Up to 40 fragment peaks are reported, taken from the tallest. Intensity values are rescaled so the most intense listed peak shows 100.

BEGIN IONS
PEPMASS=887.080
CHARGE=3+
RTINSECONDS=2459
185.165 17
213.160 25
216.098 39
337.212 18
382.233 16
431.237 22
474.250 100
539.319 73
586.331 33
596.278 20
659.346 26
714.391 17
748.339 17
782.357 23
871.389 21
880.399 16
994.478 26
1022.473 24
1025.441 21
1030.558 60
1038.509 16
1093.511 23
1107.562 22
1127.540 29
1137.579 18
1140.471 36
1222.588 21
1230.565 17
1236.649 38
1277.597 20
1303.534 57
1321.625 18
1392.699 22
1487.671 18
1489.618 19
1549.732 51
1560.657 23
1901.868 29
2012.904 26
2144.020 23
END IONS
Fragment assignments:
216.098,b_2
474.250,y_4
880.399,y_8
1022.473,y_10
1093.511,y_11
1230.565,y_12
1277.597,y_24-H2O++
1487.671,y_15
2144.020,y_21
Leading candidate: SQNWIQNTSLAGEHAAAGSFDPAMR (90%)
Molecular formula: C113H171N35O38S | Share of listed intensity explained: 24% | Bonds covered: 8 of 24 | Protein: Coatomer subunit alpha (LOC112288608, A0A2K1JUI4) | Location: 908-932

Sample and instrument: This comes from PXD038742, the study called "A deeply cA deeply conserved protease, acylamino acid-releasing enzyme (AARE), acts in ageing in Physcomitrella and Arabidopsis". The sample: organism: Physcomitrella patens. Protein cleavage by trypsin. Tandem mass spectra were obtained on Q Exactive.